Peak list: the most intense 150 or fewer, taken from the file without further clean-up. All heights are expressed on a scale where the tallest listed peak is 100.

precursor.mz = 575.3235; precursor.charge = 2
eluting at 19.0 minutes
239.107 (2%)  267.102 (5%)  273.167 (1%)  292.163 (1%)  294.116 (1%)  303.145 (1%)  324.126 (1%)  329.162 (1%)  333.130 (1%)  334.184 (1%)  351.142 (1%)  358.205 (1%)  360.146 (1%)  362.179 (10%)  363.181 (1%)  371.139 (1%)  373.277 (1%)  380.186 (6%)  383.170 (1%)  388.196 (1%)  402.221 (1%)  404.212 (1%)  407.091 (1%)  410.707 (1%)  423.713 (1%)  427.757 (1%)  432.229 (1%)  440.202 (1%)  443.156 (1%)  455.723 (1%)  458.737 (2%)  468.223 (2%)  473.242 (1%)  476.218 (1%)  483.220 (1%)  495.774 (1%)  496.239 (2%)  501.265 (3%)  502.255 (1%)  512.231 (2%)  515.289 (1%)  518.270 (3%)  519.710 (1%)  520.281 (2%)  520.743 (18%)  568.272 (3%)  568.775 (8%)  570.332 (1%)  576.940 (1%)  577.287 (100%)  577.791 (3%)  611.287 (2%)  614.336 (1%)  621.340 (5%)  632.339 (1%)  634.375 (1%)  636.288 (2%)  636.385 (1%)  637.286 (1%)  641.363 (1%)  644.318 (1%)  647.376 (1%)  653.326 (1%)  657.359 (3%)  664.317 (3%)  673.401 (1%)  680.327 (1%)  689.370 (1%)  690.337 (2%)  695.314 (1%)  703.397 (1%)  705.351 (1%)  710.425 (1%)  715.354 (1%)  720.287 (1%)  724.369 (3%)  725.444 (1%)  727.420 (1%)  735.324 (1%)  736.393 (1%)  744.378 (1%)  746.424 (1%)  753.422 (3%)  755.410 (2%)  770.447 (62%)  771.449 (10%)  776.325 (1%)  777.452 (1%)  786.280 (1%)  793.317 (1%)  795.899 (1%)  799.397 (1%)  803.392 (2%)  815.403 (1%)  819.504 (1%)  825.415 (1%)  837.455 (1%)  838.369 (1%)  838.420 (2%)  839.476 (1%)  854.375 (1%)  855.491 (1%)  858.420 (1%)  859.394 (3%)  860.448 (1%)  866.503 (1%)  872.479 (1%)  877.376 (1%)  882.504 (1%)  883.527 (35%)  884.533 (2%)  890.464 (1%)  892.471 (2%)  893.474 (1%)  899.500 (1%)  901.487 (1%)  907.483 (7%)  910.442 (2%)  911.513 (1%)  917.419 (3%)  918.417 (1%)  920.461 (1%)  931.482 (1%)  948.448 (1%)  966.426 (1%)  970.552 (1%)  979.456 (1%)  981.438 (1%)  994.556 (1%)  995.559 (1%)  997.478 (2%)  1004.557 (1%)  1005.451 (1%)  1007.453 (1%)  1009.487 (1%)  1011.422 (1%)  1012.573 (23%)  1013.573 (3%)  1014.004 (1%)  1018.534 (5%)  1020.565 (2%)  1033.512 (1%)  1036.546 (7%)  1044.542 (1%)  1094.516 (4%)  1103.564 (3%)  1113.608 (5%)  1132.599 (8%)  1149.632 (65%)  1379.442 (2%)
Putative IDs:
1. HEIPLRNGTL - 99%
Formula: C50H84N16O15; Calculated mass: 1148.6302 Da; Error: +1.9 ppm; Cleavages seen: 7 of 9; Protein: Tensin-1 (TNS1, Q9HBL0); Position in protein: 1161-1170; Organism: Homo sapiens; Observed mass: 1148.632 Da; Residues whose order the peaks leave open: L5-R6, G8-T9
Annotation: 239.107 -> a2, 267.102 -> b2, 362.179 -> b3-H2O, 363.181 -> b3-H2O isotope, 380.186 -> b3, 404.212 -> y4, 501.265 -> b9-NH3++, 673.401 -> y6, 746.424 -> b6, 753.422 -> y7-NH3, 770.447 -> y7, 771.449 -> y7 isotope, 860.448 -> b7, 866.503 -> y8-NH3, 883.527 -> y8, 884.533 -> y8 isotope, 994.556 -> y9-H2O, 995.559 -> y9-H2O isotope, 1012.573 -> y9, 1013.573 -> y9 isotope, 1018.534 -> b9, 1149.632 -> precursor

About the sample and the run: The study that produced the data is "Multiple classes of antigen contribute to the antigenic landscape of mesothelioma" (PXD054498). The sample material stems from Homo sapiens. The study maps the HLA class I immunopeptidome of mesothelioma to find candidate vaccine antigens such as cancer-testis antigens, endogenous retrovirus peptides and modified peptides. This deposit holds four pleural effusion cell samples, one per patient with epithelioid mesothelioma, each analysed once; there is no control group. Experimental condition: material: pleural effusion cells; clinical group: epithelioid malignant pleural mesothelioma; extract: HLA class I peptides (W6/32 immunoprecipitation). No protease digestion was performed before the peptides were measured. Measurements were performed with Bruker Daltonics timsTOF series as the instrument.